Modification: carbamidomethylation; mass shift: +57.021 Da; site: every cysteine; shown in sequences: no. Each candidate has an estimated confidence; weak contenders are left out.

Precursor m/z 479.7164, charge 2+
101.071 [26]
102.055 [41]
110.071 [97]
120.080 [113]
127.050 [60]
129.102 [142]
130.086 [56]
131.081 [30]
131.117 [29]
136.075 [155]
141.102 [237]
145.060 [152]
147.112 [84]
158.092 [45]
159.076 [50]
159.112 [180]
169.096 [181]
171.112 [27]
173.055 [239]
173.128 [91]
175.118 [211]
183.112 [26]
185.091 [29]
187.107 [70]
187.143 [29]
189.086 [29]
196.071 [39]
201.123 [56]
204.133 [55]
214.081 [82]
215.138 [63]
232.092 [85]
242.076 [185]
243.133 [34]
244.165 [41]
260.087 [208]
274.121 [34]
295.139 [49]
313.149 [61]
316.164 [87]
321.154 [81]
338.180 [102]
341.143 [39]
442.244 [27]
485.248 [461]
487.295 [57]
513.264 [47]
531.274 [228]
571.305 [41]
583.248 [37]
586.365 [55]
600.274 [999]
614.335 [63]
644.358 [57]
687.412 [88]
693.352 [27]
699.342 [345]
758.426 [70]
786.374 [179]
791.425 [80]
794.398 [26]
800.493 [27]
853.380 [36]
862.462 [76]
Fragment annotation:
imm. F 120.080
imm. Y 136.075
a2 145.060
y1-17 158.092
internal SV-28 159.112
internal SV-18 169.096
b2 173.055
y1 175.118
internal SV 187.107
a3 232.092
b3-18 242.076
b3 260.087
y2-17 321.154
y2 338.180
b4-18 341.143
y3 485.248
y4-17 583.248
y4 600.274
y5 699.342
y6 786.374
Potential peptides:
1) DGSVDFYR: 99%
Mods: none
Bond coverage: 6 of 7
Stretches of unproven order: D1-G2

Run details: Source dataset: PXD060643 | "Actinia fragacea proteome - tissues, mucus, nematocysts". The material is from Actinia fragacea. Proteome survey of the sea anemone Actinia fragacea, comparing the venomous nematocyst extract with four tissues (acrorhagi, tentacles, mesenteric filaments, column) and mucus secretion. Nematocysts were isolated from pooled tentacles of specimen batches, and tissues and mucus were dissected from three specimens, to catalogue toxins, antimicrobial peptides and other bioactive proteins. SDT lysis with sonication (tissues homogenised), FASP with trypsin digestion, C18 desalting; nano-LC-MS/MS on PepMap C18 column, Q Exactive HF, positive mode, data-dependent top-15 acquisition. Experimental condition: extract: SDT buffer protein extract, trypsin digest. Enzyme used for proteolysis: trypsin. Acquisition: HCD on Q Exactive HF.